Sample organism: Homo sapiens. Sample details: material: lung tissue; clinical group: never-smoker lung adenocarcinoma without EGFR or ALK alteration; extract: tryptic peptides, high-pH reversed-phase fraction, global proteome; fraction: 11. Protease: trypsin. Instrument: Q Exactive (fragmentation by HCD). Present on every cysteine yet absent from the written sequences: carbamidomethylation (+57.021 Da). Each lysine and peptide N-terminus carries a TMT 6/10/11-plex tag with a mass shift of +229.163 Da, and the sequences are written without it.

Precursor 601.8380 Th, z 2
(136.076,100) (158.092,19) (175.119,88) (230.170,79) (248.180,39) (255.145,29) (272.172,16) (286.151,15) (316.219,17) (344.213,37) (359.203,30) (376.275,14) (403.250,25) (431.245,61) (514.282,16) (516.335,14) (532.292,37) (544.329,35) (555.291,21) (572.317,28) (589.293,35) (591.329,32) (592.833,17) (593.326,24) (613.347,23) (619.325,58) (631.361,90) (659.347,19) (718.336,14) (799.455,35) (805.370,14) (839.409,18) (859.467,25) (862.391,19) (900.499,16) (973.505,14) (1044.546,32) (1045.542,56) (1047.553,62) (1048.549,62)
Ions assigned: 175.119 is y1 +R, 572.317 is y5, 659.347 is y6 +S, 859.467 is y8 +SL, 344.213 is b1 +N, 431.245 is b2 +S, 544.329 is b3 +L, 631.361 is b4 +S, 799.455 is b6 +PA, 900.499 is b7 +T, 158.092 is y1-NH3, 286.151 is y2-NH3, 555.291 is y5-NH3, 613.347 is b4-H2O, 316.219 is a1, 403.250 is a2, 516.335 is a3, 592.833 is p-H2O^2, 593.326 is p-NH3^2, 230.170 is whole tag
Ranking:
#1 NSLSPATQR | secure
Calculated mass: 1201.6618 Da
Error: -0.3 ppm
Explained intensity: 50%
Backbone bonds with an ion: 7 of 8
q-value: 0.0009
Protein: Leiomodin-1 (LMOD1, P29536)
Residues: 552-560
Organism: Homo sapiens
Residues whose order the peaks leave open: P5-A6
Looks chimeric with: GGSTSYGTGSETESPR, 3+, precursor 601.29. Ions: 272.172 is y2, 359.203 is y3, 532.292 is b4, 589.293 is y5, 619.325 is b5, 718.336 is y6, 805.370 is y7, 839.409 is b7, 862.391 is y8